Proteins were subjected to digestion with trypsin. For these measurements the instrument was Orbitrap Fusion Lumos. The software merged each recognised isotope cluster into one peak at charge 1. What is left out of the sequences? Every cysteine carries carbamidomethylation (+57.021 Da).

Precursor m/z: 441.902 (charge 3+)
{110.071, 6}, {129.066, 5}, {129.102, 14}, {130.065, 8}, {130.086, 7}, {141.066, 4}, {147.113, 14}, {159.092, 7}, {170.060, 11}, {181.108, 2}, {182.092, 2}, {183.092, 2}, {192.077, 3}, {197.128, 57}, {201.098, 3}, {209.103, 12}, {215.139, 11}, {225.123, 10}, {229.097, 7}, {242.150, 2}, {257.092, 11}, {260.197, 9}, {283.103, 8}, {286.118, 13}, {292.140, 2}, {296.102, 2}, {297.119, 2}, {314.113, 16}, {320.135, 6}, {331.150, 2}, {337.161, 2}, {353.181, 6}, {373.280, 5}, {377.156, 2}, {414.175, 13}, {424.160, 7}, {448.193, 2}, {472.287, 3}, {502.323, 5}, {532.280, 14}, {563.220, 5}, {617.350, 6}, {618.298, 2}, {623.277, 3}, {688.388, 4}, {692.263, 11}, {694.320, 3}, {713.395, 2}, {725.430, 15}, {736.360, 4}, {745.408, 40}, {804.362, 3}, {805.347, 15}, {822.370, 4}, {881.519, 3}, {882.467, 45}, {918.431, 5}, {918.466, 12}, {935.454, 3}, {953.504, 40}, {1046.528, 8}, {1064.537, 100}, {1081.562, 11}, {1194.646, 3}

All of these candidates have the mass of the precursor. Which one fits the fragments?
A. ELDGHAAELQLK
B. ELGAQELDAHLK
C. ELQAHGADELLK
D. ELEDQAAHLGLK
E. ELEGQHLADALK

ELQAHGADELLK (C). Matched b and y ions per candidate: 6 for A, 5 for B, 12 for C, 4 for D and 5 for E.

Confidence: high, 99%
Fragment annotation: 147.113 [y1], 260.197 [y2], 373.280 [y3], 502.323 [y4], 617.350 [y5], 688.388 [y6], 745.408 [y7], 882.467 [y8], 953.504 [y9], 1081.562 [y10], 1194.646 [y11], 822.370 [b8], 129.102 [y1-H2O], 130.086 [y1-NH3], 1064.537 [y10-NH3], 532.280 [y10-H2O 2+], 225.123 [b2-H2O], 353.181 [b3-H2O], 618.298 [b6-H2O], 804.362 [b8-H2O], 805.347 [b8-NH3], 215.139 [a2], 129.066 [int(GA)], 181.108 [int(AH-CO)], 209.103 [int(AH)], 242.150 [int(LQ)], 337.161 [int(QAH)], 110.071 [imm H]